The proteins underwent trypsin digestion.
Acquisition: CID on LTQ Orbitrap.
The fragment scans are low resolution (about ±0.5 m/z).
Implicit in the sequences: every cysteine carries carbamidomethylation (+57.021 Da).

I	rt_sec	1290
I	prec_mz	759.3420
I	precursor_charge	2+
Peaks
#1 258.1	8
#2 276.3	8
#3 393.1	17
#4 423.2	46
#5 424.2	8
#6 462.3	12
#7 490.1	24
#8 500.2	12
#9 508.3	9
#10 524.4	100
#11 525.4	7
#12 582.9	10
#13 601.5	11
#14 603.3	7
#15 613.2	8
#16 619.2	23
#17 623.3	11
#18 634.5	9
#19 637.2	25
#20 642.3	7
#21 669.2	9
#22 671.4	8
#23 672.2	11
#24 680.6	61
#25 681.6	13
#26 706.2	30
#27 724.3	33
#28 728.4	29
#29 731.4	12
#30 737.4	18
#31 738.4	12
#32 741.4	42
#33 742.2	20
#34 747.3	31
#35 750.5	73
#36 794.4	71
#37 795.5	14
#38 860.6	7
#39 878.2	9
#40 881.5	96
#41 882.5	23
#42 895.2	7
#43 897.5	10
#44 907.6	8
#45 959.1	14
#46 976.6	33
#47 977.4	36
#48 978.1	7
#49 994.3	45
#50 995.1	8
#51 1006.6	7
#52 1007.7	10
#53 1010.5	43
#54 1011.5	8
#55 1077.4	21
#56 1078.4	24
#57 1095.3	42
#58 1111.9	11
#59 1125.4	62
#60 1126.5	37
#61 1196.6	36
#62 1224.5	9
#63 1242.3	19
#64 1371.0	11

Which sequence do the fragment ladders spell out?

The precursor at m/z 759.3420 with charge 2+ has a neutral mass of 1516.669 Da.

y series read C-terminus first; origin at water plus a proton (19.018):
y2 276.3: +257.3 = maybe A + W, or C(+57.02) + P, or E + K/Q, or R + T; order not shown
y3 423.2: +146.9 = F
y4 524.4: +101.2 = T
y5 623.3: +98.9 = V
y6 737.4: +114.1 = N
y7 794.4: +57.0 = G
y8 881.5: +87.1 = S
y9 1010.5: +129.0 = E
y10 1125.4: +114.9 = D
y11 1196.6: +71.2 = A
From the last y ion to the intact peptide (MH+): 321.1 = a gap (residues unknown)

For the b series, read from the N-terminus and start from a proton (1.007):
b? 393.1: +392.1 = a gap (residues unknown)
b? 508.3: +115.2 = D
b? 637.2: +128.9 = E
b? 724.3: +87.1 = S
b? 895.2: +170.9 = maybe G + N; order not shown
b? 994.3: +99.1 = V

Partial sequence: (321.1 Da)ADESGNVTF(257.3 Da).

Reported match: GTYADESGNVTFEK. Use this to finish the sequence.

321.1 = GTY (calculated 321.132)
257.3 = EK (calculated 257.138)
Peptide mass: 1516.668 Da (calculated).

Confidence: very strong, 99%
Fragment matches: y2 (276.3); b4 (393.1); y3 (423.2); y3 isotope (424.2); b5 (508.3); y4 (524.4); y4 isotope (525.4); b6-18 (619.2); y5 (623.3); b6 (637.2); y12-18^2 (671.4); y12^2 (680.6); b7-18 (706.2); b7 (724.3); y6 (737.4); precursor-18^2 (750.5); y7 (794.4); y7 isotope (795.5); b9-17 (878.2); y8 (881.5); y8 isotope (882.5); b9 (895.2); b10-17 (977.4); b10 (994.3); y9 (1010.5); y9 isotope (1011.5); b11-18 (1077.4); b11-17 (1078.4); y10 (1125.4); y10 isotope (1126.5); y11 (1196.6); b12-18 (1224.5)